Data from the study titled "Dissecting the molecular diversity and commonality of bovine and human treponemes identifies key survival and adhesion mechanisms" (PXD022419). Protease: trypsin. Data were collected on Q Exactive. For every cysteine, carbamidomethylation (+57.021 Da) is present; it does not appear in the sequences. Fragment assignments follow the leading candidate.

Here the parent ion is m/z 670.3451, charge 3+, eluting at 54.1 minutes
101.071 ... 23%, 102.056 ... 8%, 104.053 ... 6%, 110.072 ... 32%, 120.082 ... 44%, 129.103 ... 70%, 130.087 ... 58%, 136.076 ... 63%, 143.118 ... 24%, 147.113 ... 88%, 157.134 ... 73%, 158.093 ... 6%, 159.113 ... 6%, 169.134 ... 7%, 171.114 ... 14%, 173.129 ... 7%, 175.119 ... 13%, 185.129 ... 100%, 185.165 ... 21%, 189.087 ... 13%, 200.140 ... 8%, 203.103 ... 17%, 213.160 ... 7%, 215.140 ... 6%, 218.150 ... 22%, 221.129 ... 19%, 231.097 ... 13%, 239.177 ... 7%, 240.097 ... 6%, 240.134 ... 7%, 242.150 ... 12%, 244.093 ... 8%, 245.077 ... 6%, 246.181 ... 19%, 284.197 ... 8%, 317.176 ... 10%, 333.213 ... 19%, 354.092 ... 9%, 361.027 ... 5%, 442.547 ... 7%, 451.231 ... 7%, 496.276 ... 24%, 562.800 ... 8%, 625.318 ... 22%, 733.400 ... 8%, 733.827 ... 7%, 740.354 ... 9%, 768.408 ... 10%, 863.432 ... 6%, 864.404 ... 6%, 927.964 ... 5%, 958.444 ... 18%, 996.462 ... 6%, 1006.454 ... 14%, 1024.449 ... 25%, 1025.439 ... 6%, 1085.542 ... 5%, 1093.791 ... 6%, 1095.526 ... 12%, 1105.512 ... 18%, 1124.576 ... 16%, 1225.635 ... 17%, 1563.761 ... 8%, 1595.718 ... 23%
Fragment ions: 101.071 [immonium Q], 102.056 [immonium E], 110.072 [immonium H], 120.082 [immonium F], 129.103 [y1-18], 130.087 [y1-17], 136.076 [immonium Y], 143.118 [int AV-28], 147.113 [y1], 157.134 [a2], 171.114 [int AV], 185.129 [b2], 185.165 [int VL-28], 213.160 [int VL], 242.150 [int LQ], 245.077 [int DE], 246.181 [y2], 284.197 [b3], 333.213 [y3], 496.276 [y4], 625.318 [y5], 733.827 [y12-18(2+)], 740.354 [y6], 958.444 [y8], 1105.512 [y9], 1595.718 [y13-17]
Proposed peptides:
1. IAVLQQNHFAFDEYSVK 99%
Mods: none | Precursor error: +4.0 ppm | Share of listed intensity explained: 69% | Cleavages seen: 10 of 16 | Precursor neutral mass: 2008.013 Da